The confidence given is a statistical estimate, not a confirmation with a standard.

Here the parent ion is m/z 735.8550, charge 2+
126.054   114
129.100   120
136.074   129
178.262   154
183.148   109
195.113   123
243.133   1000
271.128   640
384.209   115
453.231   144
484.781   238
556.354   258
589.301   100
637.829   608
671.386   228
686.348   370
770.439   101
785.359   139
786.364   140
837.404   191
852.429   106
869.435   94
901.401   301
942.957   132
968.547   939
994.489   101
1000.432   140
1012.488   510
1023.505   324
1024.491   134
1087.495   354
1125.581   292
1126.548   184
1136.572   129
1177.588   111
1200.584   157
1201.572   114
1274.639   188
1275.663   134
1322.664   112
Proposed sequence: [Acetyl]-DILSVDYTDIM[Oxidation]K (35%)
Observed mass: 1469.695 Da
Fragment annotation: 129.100 y1-H2O | 136.074 imm Y | 243.133 a2 | 271.128 b2 | 384.209 b3 | 453.231 b4-H2O | 786.364 y6 | 901.401 y7 | 1087.495 y9 | 1200.584 y10

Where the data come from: Conditions of this sample: organism: Saccharomyces cerevisiae. The proteins underwent trypsin digestion. Frag. method: HCD.